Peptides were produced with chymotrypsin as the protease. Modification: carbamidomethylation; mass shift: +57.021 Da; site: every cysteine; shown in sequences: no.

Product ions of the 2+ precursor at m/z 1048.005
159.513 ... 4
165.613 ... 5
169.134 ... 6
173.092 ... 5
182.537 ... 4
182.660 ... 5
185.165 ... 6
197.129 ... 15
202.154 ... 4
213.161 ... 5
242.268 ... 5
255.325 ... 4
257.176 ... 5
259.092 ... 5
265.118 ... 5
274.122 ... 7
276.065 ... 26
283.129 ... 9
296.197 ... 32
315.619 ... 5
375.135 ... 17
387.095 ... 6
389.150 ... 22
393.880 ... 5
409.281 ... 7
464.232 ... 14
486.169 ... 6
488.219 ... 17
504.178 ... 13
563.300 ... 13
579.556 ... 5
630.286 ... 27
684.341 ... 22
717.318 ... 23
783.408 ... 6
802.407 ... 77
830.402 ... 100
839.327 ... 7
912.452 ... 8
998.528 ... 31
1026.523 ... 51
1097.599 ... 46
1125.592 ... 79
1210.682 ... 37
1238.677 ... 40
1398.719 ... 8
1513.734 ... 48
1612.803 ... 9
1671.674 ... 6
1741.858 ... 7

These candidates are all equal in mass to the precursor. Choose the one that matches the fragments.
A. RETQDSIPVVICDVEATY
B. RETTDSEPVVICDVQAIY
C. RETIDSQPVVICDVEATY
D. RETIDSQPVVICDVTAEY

A, namely RETQDSIPVVICDVEATY.

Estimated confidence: confident, 99%
Explained peaks: 169.134 -> int PV-CO, 173.092 -> int AT, 185.165 -> int VI-CO, 197.129 -> int PV, 213.161 -> int VI, 265.118 -> y2-H2O, 274.122 -> int IC, 276.065 -> int CD, 283.129 -> y2, 296.197 -> int PVV, 375.135 -> int CDV, 389.150 -> int ICD, 409.281 -> int IPVV, 488.219 -> int VICD, 504.178 -> int CDVE, 563.300 -> b10²⁺, 630.286 -> b5, 684.341 -> int PVVICD, 717.318 -> b6, 802.407 -> a7, 830.402 -> b7, 839.327 -> y7-H2O, 998.528 -> a9, 1026.523 -> b9, 1097.599 -> a10, 1125.592 -> b10, 1210.682 -> a11, 1238.677 -> b11, 1398.719 -> b12, 1513.734 -> b13, 1612.803 -> b14, 1741.858 -> b15